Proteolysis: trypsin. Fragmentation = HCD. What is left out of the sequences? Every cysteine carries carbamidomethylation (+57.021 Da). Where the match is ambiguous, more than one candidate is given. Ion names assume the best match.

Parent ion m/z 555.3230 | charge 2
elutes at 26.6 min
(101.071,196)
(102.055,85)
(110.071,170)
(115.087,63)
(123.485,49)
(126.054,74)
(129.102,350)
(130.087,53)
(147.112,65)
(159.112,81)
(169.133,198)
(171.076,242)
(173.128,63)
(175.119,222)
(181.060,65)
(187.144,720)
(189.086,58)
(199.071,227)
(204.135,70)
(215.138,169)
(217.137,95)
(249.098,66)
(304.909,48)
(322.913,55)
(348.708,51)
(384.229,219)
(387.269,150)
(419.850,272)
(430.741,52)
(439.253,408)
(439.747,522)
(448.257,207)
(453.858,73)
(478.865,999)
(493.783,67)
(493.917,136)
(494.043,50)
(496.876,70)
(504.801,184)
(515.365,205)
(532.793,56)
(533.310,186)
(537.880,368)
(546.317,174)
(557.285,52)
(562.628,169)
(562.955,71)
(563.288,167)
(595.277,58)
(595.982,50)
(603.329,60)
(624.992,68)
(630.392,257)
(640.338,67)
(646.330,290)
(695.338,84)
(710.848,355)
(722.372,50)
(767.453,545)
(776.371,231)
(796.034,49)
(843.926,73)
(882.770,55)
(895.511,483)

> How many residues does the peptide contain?
The peptide is 9 residues long.

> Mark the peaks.
175.119 = y1 +R, 387.269 = y3 +LV, 515.365 = y4 +K, 630.392 = y5 +D, 767.453 = y6 +H, 384.229 = y6 2+, 895.511 = y7 +Q, 448.257 = y7 2+, 504.801 = y8 2+ +L, 215.138 = b2 +TL, 595.277 = b5 +QHD, 439.253 = y7-H2O 2+, 439.747 = y7-NH3 2+, 187.144 = a2, 546.317 = prec-H2O 2+, 101.071 = imm Q, 110.071 = imm H

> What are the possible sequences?
TLQHDKLVR
Assignment confidence: 99%

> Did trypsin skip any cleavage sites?
1 found, after K6.

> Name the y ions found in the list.
y1, y3, y4, y5, y6, y7 and y8.

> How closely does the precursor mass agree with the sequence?
The m/z should be 555.3249 in theory, so the error is -3.5 ppm.

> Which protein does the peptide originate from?
Tyrosine-protein kinase Lyn (LYN, P07948), residues 296 to 304.